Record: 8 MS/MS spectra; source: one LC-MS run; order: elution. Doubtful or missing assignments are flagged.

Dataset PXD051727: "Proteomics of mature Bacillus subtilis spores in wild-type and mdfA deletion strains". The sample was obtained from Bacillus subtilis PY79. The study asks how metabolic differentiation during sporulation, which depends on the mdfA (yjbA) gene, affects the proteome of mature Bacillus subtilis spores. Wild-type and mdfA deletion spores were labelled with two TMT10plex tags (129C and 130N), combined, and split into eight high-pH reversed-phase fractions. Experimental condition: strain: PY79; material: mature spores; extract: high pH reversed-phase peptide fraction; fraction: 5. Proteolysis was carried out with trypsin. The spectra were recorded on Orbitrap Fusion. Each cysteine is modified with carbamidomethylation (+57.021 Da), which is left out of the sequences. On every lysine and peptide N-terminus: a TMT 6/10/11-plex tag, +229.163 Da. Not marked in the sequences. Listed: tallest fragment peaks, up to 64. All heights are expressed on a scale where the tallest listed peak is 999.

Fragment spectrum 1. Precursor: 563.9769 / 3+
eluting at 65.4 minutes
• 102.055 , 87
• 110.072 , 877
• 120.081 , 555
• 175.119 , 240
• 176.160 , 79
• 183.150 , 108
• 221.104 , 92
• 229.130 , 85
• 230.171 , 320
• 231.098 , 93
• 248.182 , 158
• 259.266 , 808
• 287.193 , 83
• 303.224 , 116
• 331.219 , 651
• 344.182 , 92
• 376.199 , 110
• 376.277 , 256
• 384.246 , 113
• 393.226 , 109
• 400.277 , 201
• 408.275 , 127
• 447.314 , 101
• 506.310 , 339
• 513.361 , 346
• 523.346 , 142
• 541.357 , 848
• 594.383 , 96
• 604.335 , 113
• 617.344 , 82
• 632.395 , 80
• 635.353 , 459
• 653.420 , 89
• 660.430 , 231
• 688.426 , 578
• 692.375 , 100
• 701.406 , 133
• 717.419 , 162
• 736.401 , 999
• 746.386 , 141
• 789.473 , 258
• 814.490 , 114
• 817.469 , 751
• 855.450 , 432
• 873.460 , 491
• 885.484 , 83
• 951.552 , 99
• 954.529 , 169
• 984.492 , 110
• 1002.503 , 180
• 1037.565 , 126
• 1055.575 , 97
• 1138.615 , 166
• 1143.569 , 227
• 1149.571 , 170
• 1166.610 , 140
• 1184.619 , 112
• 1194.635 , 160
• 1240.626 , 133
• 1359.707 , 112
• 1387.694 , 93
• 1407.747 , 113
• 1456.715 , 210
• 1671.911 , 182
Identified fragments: 175.119: y_1, 393.226: y_3, 506.310: y_4, 635.353: y_5, 736.401: y_6, 873.460: y_7, 1002.503: y_8, 1149.571: y_9, 1359.707: y_11, 331.219: b_1, 541.357: b_3, 688.426: b_4, 817.469: b_5, 954.529: b_6, 1055.575: b_7, 1184.619: b_8, 229.130: y_2-NH3, 376.199: y_3-NH3, 617.344: y_5-H2O, 855.450: y_7-H2O, 984.492: y_8-H2O, 523.346: b_3-H2O, 1037.565: b_7-H2O, 1166.610: b_8-H2O, 303.224: a_1, 400.277: a_2, 513.361: a_3, 660.430: a_4, 789.473: a_5, 231.098: internal TE, 344.182: internal TEL, 102.055: imm E, 110.072: imm H, 120.081: imm F, 230.171: intact tag
Possible identities:
1) TPIFEHTELFAR | 99%

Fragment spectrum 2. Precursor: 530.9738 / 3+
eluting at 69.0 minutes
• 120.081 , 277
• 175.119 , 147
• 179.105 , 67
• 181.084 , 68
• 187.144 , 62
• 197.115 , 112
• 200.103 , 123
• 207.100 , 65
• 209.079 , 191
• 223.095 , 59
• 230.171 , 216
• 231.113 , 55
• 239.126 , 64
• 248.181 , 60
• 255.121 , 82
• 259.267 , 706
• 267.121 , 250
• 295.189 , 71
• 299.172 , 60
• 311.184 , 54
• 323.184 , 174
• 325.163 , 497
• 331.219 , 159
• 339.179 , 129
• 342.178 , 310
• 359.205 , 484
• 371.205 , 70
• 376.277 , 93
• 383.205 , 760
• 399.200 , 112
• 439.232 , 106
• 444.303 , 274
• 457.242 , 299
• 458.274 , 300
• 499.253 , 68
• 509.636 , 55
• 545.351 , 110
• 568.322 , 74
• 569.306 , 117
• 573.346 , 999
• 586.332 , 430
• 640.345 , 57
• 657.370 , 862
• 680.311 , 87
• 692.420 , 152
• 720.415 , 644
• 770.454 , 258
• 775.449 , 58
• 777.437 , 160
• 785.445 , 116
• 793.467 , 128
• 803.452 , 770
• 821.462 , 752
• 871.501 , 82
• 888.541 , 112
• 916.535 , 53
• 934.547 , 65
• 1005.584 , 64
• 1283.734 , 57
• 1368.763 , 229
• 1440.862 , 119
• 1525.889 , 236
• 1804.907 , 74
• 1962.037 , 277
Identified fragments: 175.119: y_1, 359.205: y_3, 458.274: y_4, 586.332: y_5, 657.370: y_6, 770.454: y_7, 871.501: y_8, 331.219: b_1, 444.303: b_2, 573.346: b_3, 720.415: b_4, 821.462: b_5, 934.547: b_6, 1005.584: b_7, 342.178: y_3-NH3, 568.322: y_5-H2O, 569.306: y_5-NH3, 640.345: y_6-NH3, 803.452: b_5-H2O, 916.535: b_6-H2O, 545.351: a_3, 692.420: a_4, 793.467: a_5, 200.103: internal AQ, 299.172: internal AQV, 120.081: imm F, 230.171: intact tag
Possible identities:
1) TIEFTIAQVPSR | 99%

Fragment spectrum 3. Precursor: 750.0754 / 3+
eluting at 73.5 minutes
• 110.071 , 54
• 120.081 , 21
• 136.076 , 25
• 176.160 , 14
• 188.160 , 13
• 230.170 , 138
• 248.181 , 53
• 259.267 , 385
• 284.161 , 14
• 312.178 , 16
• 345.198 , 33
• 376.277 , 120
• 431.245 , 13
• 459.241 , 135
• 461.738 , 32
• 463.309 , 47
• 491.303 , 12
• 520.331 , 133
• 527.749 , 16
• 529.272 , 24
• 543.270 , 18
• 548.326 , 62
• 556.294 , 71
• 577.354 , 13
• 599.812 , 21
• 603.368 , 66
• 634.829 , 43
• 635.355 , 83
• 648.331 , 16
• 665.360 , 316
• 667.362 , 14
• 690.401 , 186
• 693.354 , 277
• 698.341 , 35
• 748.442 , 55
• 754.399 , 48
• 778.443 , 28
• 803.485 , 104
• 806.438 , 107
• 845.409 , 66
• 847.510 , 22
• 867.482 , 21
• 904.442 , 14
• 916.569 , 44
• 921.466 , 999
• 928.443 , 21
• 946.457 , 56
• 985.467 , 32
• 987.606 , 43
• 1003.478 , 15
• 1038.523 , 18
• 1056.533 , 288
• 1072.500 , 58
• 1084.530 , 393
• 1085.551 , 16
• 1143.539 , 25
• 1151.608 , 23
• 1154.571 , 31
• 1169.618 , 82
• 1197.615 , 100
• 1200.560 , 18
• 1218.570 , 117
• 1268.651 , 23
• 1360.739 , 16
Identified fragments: 376.277: y_1, 463.309: y_2, 520.331: y_3, 667.362: y_4, 754.399: y_5, 867.482: y_6, 778.443: y_12^2, 345.198: b_1, 459.241: b_2, 556.294: b_3, 693.354: b_4, 806.438: b_5, 921.466: b_6, 1084.530: b_7, 1197.615: b_8, 1268.651: b_9, 634.829: b_9^2, 603.368: y_4-CH4SO, 690.401: y_5-CH4SO, 803.485: y_6-CH4SO, 916.569: y_7-CH4SO, 987.606: y_8-CH4SO, 904.442: b_6-NH3, 431.245: a_2, 665.360: a_4, 1056.533: a_7, 1169.618: a_8, 110.071: imm H, 136.076: imm Y, 230.170: intact tag
Possible identities:
1) DNPHLDYIAILSM[+15.9949]GSK | 99%
Likely co-fragmented peptide: YM[+15.9949]TGFTGSAGLAVISGDK (3+), giving 491.303: y_2, 548.326: y_3, 635.355: y_4, 698.341: b_4, 748.442: y_5, 845.409: b_5, 847.510: y_6, 946.457: b_6, 1003.478: b_7, 1218.570: b_10

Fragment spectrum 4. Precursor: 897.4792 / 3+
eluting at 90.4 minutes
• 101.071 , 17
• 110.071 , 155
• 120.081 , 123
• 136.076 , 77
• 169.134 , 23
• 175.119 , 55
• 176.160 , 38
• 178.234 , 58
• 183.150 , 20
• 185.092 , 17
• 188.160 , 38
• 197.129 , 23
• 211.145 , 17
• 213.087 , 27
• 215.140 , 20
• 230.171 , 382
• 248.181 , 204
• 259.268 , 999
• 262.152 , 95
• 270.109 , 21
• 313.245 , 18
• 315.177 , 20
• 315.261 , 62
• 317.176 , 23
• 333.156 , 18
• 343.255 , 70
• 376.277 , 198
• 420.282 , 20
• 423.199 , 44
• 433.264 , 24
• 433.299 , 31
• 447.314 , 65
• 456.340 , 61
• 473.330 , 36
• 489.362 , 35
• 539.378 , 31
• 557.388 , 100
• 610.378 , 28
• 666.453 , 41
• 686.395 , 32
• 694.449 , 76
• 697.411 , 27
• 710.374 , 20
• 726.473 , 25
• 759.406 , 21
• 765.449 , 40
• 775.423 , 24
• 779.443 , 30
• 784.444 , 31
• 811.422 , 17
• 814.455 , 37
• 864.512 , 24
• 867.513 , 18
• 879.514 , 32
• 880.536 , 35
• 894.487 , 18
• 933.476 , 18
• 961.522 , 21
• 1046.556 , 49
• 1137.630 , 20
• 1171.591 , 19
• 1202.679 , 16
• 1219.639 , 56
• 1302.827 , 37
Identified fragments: 175.119: y_1, 262.152: y_2, 1137.630: y_10, 710.374: b_4, 811.422: b_5, 1171.591: b_8, 101.071: imm Q, 110.071: imm H, 120.081: imm F, 136.076: imm Y, 230.171: intact tag
Possible identities:
1) HEVDTVFNPDGIYISLIGTQSR | 70%

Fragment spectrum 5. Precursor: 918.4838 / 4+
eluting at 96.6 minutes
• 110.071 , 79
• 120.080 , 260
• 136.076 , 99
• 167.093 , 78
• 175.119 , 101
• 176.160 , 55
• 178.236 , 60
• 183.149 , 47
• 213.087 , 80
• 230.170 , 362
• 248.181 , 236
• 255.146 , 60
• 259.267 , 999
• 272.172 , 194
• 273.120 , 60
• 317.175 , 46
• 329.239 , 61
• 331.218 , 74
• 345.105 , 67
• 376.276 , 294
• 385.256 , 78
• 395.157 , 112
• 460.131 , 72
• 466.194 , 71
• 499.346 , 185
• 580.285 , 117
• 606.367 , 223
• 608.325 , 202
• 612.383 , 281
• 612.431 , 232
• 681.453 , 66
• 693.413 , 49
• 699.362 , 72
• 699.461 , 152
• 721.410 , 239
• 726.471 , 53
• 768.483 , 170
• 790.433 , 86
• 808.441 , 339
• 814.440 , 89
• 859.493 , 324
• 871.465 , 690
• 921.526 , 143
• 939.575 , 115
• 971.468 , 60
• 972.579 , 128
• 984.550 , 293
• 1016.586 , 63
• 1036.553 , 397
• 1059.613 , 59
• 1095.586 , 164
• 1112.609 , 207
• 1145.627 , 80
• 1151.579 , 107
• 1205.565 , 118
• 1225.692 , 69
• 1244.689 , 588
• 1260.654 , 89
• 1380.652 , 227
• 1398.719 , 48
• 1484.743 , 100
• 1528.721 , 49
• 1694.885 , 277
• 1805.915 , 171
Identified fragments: 376.276: y_1, 606.367: y_3, 329.239: b_1, 499.346: b_3, 612.431: b_4, 699.461: b_5, 859.493: b_6, 972.579: b_7, 1059.613: b_8, 1244.689: b_10, 1016.586: y_7-CH4SO, 1145.627: y_8-CH4SO, 1260.654: y_9-CH4SO, 1484.743: y_11-CH4SO, 1694.885: y_13-CH4SO, 681.453: b_5-H2O, 273.120: internal SNA, 110.071: imm H, 230.170: intact tag
Possible identities:
1) VLGISCISNAAAGILDQPLSHDEVM[+15.9949]EVTEK | 90%

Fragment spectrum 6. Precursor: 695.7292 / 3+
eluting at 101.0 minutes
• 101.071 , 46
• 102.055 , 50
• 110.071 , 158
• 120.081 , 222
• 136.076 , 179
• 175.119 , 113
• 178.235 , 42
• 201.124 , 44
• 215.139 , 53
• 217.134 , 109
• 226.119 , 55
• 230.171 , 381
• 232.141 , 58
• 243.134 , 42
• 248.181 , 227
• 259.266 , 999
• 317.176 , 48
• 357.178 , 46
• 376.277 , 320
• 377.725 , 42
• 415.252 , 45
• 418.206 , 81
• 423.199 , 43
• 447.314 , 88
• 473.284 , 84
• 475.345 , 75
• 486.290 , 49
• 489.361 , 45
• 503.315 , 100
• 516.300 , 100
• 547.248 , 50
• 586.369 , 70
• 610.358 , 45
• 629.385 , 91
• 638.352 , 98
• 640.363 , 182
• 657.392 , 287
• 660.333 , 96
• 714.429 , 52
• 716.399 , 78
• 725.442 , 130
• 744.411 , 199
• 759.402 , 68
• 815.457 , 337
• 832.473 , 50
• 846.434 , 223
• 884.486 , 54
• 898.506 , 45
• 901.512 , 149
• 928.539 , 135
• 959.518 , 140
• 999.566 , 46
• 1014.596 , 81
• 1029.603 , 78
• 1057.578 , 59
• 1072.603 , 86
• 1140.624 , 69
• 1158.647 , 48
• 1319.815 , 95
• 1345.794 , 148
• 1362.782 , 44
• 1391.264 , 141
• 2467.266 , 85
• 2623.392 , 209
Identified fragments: 175.119: y_1, 473.284: y_4, 586.369: y_5, 714.429: y_6, 1029.603: y_9, 1158.647: y_10, 415.252: b_2, 516.300: b_3, 629.385: b_4, 1140.624: b_9-NH3, 101.071: imm Q, 102.055: imm E, 230.171: intact tag
Possible identities:
1) GQTLNALETLTQLALNR | 90%

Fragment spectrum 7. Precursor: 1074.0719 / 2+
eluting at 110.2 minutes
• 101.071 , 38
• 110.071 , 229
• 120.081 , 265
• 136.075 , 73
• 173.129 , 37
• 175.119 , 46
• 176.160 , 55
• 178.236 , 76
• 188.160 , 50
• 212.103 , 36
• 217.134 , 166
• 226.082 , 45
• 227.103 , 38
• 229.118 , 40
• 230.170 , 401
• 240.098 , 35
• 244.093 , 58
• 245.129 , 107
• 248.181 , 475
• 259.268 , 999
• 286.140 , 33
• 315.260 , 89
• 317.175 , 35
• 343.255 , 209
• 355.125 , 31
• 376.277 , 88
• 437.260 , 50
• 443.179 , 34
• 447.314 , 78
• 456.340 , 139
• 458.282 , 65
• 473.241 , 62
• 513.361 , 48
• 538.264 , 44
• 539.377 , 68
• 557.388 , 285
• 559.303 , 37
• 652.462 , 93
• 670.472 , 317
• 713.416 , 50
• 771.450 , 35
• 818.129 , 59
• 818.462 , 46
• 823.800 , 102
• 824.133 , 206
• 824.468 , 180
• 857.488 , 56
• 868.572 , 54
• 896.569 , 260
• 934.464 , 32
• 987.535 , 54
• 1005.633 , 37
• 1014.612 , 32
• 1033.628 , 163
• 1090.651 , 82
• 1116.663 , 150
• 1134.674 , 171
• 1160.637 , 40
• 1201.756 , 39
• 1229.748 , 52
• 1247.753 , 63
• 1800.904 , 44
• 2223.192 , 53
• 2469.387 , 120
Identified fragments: 175.119: y_1, 538.264: y_4, 934.464: y_8, 1160.637: y_10, 559.303: b_3, 771.450: b_5, 987.535: b_7, 101.071: imm Q, 120.081: imm F, 230.170: intact tag
Possible identities:
1) SQNIVTDLLPALDSFER | 90%

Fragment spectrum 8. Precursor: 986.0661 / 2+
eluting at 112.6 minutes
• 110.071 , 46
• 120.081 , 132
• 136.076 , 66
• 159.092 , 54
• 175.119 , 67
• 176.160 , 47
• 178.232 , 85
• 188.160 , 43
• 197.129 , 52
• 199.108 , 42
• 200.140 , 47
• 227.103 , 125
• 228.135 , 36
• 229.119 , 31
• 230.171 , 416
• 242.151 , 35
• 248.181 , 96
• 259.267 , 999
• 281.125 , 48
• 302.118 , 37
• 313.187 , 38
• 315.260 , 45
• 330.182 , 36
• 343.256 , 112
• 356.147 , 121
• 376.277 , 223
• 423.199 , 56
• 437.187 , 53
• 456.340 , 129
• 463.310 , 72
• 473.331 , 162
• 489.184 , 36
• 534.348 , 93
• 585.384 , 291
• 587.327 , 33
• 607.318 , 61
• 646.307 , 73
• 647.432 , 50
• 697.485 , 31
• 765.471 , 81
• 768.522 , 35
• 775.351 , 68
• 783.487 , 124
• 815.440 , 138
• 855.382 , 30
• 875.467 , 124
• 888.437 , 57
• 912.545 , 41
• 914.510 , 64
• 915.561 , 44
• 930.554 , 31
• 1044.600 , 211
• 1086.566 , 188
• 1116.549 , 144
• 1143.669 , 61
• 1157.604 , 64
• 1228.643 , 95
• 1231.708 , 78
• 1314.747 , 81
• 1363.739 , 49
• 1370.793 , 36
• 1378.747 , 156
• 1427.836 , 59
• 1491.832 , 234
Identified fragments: 376.277: y_1, 473.331: y_2, 646.307: b_3, 775.351: b_4, 888.437: b_5, 1116.549: b_7, 159.092: imm W, 230.171: intact tag
Possible identities:
1) WDDELLDILGVPK | 90%